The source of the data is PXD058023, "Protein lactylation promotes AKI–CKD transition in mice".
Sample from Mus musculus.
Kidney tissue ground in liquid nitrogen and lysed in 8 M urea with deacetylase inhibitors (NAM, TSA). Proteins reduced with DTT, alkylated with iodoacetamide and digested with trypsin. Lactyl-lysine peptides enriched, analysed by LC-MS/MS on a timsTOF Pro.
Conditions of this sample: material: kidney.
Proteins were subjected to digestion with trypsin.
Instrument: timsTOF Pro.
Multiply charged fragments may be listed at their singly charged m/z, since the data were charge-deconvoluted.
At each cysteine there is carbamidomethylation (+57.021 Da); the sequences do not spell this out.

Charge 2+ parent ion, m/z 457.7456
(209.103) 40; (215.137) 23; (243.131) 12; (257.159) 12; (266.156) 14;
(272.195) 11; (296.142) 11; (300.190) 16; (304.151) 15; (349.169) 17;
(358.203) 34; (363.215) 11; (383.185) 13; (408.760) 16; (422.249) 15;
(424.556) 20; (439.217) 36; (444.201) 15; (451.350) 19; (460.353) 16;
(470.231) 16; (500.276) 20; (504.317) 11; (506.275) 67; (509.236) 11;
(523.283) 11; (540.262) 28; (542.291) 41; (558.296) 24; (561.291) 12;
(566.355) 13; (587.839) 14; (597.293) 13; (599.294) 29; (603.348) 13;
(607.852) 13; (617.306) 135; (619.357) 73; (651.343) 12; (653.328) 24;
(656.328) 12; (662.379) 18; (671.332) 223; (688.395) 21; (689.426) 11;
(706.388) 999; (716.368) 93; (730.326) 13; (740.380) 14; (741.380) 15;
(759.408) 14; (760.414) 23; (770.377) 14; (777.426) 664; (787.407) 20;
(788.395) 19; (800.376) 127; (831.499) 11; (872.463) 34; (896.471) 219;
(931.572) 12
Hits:
- HASLMK[Lactyl]R, probability 75%
Precursor neutral mass: 913.477 Da
Marked peaks:
mz,ion
706.388,y5
777.426,y6
619.357,y4
506.275,y3
209.103,b2
358.203,y2-NH3
540.262,b5
760.414,y6-NH3
688.395,y5-H2O
759.408,y6-H2O
740.380,b6